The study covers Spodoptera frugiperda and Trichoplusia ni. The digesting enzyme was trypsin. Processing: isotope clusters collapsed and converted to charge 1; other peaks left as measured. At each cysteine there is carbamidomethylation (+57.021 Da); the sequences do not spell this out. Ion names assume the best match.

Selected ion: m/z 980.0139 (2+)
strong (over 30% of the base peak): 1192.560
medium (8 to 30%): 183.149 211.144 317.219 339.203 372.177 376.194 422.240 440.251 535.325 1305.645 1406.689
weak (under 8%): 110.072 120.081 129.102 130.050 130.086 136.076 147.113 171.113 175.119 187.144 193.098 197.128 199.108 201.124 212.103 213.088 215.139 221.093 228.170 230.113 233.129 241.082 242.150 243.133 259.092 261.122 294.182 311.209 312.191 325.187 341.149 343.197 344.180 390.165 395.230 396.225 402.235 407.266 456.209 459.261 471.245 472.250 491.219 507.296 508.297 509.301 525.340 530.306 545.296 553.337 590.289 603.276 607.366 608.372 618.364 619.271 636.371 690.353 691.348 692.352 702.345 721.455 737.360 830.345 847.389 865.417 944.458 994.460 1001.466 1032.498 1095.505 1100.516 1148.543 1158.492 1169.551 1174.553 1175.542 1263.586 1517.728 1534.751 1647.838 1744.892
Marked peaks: y1 175.12, y3 376.19, y4 491.22, y5 590.29, y6 737.36, y7 865.42, y8 994.46, y9 1095.51, y10 1192.56, y11 1305.65, y12 1406.69, y13 1534.75, y14 1647.84, y15 1744.89, b2 215.14, b3 312.19, b5 553.34, y10-18 1174.55, y10-17 1175.54, y13-17 1517.73, b2-18 197.13, b3-18 294.18, b4-18 407.27, b5-18 535.33, b6-18 636.37, a2 187.14, a5 525.34, internal PT-28 171.11, internal LP-28 183.15, internal PT 199.11, internal LP 211.14, internal QT-18 212.10, internal QT 230.11, internal LQ 242.15, internal LQT-18 325.19, internal PLQ 339.20, internal LQT 343.20, internal PLQT 440.25, internal PTEQ 456.21, internal PTEQF 603.28, internal PTEQFV 702.35, imm F 120.08
Ranked matches:
* TLPLQTIPTEQFVDSNR (near certain)
Formula: C86H139N23O29
Theoretical neutral mass: 1958.0109 Da
Error: +1.2 ppm
Bond coverage: 14 of 16